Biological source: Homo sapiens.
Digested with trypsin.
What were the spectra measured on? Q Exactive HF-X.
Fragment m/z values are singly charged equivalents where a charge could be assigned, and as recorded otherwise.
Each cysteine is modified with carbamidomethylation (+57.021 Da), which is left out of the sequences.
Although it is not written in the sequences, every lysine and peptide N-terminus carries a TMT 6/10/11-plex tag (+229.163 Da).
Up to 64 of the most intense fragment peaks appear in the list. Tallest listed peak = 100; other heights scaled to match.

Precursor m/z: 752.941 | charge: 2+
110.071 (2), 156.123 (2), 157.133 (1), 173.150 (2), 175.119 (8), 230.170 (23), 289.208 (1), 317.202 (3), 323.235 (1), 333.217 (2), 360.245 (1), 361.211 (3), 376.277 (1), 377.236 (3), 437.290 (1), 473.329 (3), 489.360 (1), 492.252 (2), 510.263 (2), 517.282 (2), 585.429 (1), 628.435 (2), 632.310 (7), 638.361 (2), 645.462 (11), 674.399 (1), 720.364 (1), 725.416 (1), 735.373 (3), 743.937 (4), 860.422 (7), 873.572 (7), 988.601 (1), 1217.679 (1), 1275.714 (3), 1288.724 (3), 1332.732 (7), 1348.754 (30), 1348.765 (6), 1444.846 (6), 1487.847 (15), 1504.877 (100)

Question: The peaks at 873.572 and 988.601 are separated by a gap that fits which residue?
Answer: Observed difference: 115.029. Matching residue: aspartate (D). Residue mass: 115.027.

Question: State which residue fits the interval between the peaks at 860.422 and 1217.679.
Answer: The two peaks differ by 357.257; this matches lysine (K) with a TMT 6/10/11-plex tag, residue mass 357.258.

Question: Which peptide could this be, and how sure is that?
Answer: SAEDLDKLR
Match probability: 99%

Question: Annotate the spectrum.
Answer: 175.119 y1, 645.462 y3, 873.572 y5, 437.290 y5(2+), 988.601 y6, 317.202 b1, 517.282 b3, 632.310 b4, 860.422 b6, 1217.679 b7, 628.435 y3-17, 289.208 a1, 360.245 a2, 743.937 p-18(2+), 1504.877 p, 230.170 tag ion

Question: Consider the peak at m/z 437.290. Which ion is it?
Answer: The peak at m/z 437.290 comes from y5(2+), that is, the last 5 residues (LDKLR), charge 2+.

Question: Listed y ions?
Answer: y1, y3, y5 and y6.

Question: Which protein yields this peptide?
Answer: Glutathione S-transferase A1 (GSTA1, P08263), residues 37 to 45; it is shared, with other genes numbering 2.

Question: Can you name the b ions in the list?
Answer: b1, b3, b4, b6 and b7.